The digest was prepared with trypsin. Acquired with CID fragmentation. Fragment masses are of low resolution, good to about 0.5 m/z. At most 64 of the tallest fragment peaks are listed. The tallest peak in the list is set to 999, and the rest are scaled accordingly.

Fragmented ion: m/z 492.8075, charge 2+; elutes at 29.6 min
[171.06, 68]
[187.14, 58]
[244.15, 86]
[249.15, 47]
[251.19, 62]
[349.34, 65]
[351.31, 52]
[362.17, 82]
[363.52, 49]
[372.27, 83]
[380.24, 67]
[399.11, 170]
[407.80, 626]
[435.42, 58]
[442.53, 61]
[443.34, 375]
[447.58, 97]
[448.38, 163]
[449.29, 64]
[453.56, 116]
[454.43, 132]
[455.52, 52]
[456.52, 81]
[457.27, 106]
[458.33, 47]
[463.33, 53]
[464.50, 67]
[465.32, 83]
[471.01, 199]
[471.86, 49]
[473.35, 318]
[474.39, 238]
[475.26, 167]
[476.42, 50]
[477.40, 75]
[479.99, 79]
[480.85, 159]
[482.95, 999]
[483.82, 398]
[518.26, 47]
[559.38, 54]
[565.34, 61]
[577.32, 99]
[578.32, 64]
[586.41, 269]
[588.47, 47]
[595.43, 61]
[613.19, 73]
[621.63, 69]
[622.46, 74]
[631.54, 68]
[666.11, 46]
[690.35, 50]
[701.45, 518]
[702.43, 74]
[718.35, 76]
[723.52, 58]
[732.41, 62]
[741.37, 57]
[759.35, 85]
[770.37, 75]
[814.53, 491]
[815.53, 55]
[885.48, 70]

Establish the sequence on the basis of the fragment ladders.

Precursor m/z 492.8075, charge 2+, neutral mass 983.600 Da.

y ions read from the C-terminal end; the starting point is water plus a proton (19.018):
y2 244.15: +225.13 = a mass that would fit K/Q + P
y3 372.27: +128.12 = K/Q
y4 473.35: +101.08 = T
y5 586.41: +113.06 = L/I
y6 701.45: +115.04 = D
y7 814.53: +113.08 = L/I
y8 885.48: +70.95 = A
Last y ion to MH+: 99.13 = V

Starting from a proton (1.007), the b series reads from the N-terminus:
b2 171.06: +170.05 = a mass that would fit A + V, or G + L/I
b? 741.37: +570.31 = a stretch that the mass alone does not identify
Going from the last b ion to the whole peptide (MH+ minus water): 225.23 = a mass that would fit K/Q + P

Together the steps give VALDLT(K/Q)(225.13 Da), with each open stretch written as its mass. I and L are not distinguished.

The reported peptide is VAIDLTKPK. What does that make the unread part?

225.13 Da is PK, whose residues add up to 225.148.
Calculated mass 983.602 Da; observed 983.600 Da.

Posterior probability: 0.99
Annotation: 171.06 (b_2+); 244.15 (y_2+); 351.31 (y_6++); 372.27 (y_3+); 399.11 (b_4+ or y_7-H2O++); 407.80 (y_7++); 443.34 (y_8++); 473.35 (y_4+); 586.41 (y_5+); 595.43 (b_6-H2O+); 701.45 (y_6+); 702.43 (y_6+ iso1); 723.52 (b_7-H2O+); 741.37 (b_7+); 814.53 (y_7+); 815.53 (y_7+ iso1); 885.48 (y_8+)